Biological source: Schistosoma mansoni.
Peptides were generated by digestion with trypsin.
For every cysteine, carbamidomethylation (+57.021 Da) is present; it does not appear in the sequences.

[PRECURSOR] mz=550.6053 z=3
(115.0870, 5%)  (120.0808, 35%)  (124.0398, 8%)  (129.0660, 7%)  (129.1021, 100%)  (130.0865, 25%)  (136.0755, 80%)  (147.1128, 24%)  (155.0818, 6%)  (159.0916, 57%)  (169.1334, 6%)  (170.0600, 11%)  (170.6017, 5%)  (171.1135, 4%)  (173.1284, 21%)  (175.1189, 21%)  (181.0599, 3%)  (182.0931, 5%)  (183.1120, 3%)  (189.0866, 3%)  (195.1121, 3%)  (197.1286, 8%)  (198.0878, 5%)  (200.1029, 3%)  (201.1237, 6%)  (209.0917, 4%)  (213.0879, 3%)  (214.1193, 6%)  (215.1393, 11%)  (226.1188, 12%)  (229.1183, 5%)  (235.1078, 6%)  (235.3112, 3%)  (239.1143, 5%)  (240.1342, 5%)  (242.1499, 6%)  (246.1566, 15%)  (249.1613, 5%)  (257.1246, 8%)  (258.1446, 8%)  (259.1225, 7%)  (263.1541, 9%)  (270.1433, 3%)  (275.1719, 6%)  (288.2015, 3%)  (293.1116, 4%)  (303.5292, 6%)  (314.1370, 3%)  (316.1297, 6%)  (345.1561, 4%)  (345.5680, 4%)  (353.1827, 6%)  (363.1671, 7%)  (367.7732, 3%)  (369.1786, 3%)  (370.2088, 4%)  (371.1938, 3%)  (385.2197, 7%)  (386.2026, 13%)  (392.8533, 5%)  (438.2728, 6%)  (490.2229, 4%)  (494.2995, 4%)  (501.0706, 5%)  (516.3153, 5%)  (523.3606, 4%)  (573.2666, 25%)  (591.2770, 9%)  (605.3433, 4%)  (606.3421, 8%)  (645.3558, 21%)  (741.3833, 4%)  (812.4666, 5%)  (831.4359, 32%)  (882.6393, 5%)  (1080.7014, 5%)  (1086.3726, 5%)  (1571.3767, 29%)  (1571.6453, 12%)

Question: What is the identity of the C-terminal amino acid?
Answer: The residue is lysine (K).

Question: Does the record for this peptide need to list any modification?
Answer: Nope.

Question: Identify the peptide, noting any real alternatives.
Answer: QAYLDPMWEIQQK (0.99)

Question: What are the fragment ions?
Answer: 129.10 is y1-H2O | 130.09 is y1-NH3 | 136.08 is immonium Y | 147.11 is y1 | 159.09 is immonium W | 182.09 is b2-H2O | 200.10 is b2 | 258.14 is y2-NH3 | 275.17 is y2 | 345.16 is b3-H2O | 353.18 is int EIQ-H2O | 363.17 is b3 | 370.21 is int IQQ | 371.19 is int EIQ | 385.22 is y3-H2O | 386.20 is y3-NH3 | 516.32 is y4 | 573.27 is b5-H2O | 591.28 is b5 | 645.36 is y5 | 831.44 is y6